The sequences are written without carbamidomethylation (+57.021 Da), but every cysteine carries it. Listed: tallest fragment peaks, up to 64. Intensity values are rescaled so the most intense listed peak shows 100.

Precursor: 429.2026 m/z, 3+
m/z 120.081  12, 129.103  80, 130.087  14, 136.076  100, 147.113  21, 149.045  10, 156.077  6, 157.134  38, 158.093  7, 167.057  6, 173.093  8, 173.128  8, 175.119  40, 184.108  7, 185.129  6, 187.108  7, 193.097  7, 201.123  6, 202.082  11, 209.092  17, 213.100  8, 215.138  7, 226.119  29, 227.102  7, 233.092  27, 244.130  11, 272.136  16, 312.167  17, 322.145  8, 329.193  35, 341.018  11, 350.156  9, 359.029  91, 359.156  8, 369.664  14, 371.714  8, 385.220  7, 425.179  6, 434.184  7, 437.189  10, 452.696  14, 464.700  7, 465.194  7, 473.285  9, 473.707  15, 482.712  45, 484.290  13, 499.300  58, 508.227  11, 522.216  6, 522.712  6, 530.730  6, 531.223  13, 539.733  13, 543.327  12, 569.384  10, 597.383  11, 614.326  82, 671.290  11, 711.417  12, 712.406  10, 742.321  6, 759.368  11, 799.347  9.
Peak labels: 136.076 -> imm Y | 156.077 -> y1 | 157.134 -> a2 | 185.129 -> b2 | 213.100 -> y2 | 350.156 -> y3 | 437.189 -> y4 | 508.227 -> y5 | 671.290 -> y6 | 742.321 -> y7 | 799.347 -> y8
Call: AISNTGAYASHGH (98%)
Modifications: none; Cleavages seen: 9 of 12; Source protein: Xanthine dehydrogenase, molybdenum binding subunit apoprotein (Moth_1960, Q2RH31); Location: 313-325; Termini: one end was not made by the enzyme

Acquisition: The sample analysed here came from Moorella thermoacetica ATCC 39073. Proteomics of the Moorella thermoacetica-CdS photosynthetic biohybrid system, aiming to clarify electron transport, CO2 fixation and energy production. Conditions of this sample: strain: ATCC 39073. The proteins underwent trypsin digestion. Spectra were acquired by HCD fragmentation; the instrument was Orbitrap Fusion Lumos.